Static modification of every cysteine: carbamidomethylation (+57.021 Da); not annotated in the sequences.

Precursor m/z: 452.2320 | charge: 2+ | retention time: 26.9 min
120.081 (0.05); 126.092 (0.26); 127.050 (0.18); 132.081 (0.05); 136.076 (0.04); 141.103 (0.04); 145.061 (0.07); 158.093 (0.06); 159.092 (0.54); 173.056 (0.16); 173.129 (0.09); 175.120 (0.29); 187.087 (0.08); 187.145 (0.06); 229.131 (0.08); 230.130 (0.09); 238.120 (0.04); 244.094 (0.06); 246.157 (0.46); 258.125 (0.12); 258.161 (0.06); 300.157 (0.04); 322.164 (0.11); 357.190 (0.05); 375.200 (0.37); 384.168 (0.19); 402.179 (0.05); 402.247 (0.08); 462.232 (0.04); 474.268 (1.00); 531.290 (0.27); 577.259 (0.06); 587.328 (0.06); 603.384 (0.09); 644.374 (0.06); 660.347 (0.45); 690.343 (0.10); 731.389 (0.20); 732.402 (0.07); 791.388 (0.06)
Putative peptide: GDSLENLR, firm
Modifications: none
Molecular formula: C36H62N12O15
Precursor mass error: +4.1 ppm
Backbone bonds with an ion: 5 of 7
Protein: 1-phosphatidylinositol 3-phosphate 5-kinase FAB1 (FAB1, P34756)
Taxon: Saccharomyces cerevisiae
Measured neutral mass: 902.449 Da
Identified fragments:
120.081 (0.05) "?"; 126.092 (0.26) "?"; 127.050 (0.18) "?"; 132.081 (0.05) "?"; 136.076 (0.04) "?"; 141.103 (0.04) "?"; 145.061 (0.07) "a2"; 158.093 (0.06) "y1-NH3"; 159.092 (0.54) "?"; 173.056 (0.16) "b2"; 173.129 (0.09) "?"; 175.120 (0.29) "y1"; 187.087 (0.08) "?"; 187.145 (0.06) "?"; 229.131 (0.08) "?"; 230.130 (0.09) "?"; 238.120 (0.04) "?"; 244.094 (0.06) "?"; 246.157 (0.46) "?"; 258.125 (0.12) "?"; 258.161 (0.06) "?"; 300.157 (0.04) "?"; 322.164 (0.11) "?"; 357.190 (0.05) "?"; 375.200 (0.37) "?"; 384.168 (0.19) "?"; 402.179 (0.05) "?"; 402.247 (0.08) "y3"; 462.232 (0.04) "?"; 474.268 (1.00) "?"; 531.290 (0.27) "y4"; 577.259 (0.06) "?"; 587.328 (0.06) "?"; 603.384 (0.09) "?"; 644.374 (0.06) "y5"; 660.347 (0.45) "?"; 690.343 (0.10) "?"; 731.389 (0.20) "?"; 732.402 (0.07) "?"; 791.388 (0.06) "?"

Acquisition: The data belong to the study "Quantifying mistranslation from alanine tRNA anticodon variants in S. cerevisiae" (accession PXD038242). The sample was sourced from Saccharomyces cerevisiae. The proteins were cleaved with trypsin. Instrument: Orbitrap Eclipse (fragmentation by HCD).